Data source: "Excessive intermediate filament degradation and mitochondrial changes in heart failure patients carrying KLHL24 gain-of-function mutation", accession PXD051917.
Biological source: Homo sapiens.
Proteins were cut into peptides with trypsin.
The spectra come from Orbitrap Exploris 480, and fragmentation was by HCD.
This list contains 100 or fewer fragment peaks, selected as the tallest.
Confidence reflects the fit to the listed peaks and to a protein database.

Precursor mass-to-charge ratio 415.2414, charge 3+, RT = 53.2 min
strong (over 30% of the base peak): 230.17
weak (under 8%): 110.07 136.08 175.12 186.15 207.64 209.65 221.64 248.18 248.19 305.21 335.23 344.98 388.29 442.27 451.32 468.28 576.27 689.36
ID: (tmtpro)-HLLSGQER (confidence 0.90)
Modified residues: a TMTpro tag on the N-terminus | Chemical formula: C47[13C]7H91N15[15N]2O16 | Calculated monoisotopic mass: 1242.7005 Da | Mass error: +1.5 ppm | Bonds covered: 4 of 7 | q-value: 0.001 | From protein: Tyrosine-protein phosphatase non-receptor type 14 (PTPN14, Q15678) | Taxon: Homo sapiens | Neutral mass: 1242.702 Da | Order taken from the database: S4-E7
Peaks accounted for:
y1 +R	175.12
y5	576.27
y6 +L	689.36
b1 +(tmtpro)-H	442.27
b1 2+	221.64
imm. H	110.07
cleaved tag	305.21